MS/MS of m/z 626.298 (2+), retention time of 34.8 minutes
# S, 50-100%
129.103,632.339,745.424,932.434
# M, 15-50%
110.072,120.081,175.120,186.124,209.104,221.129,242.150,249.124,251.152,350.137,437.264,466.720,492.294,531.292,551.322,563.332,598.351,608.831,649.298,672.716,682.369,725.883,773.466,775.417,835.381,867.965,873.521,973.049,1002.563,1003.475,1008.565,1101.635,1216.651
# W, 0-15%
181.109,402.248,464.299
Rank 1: TFAPWVDMER (high, 99%)
Modifications: none | Elemental formula: C57H82N14O16S | Cleavages seen: 5 of 9 | Protein: Radical SAM family uncharacterized protein (SAMN02745219_01483, A0A1M6FIS1) | Protein positions: 71-80
Labelled peaks: 175.120 [y1] | 649.298 [y5] | 835.381 [y6] | 932.434 [y7] | 466.720 [y7++] | 1003.475 [y8] | 249.124 [b2] | 221.129 [a2] | 120.081 [immonium F]

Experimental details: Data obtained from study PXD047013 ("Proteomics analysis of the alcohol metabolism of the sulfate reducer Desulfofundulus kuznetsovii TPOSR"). The sample was obtained from Desulfofundulus sp. TPOSR. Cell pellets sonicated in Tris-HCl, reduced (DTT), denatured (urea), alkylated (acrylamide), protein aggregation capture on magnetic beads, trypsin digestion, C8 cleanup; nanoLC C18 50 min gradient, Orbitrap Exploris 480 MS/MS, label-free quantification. Conditions of this sample: strain: TPOSR (DSM 110707); genome: GCF_011393055.1; material: cells; treatment: lactate (20 mM) as electron donor; time: mid-exponential phase. The sample was digested using trypsin. The instrument was Orbitrap Exploris 480, and the fragmentation method was HCD.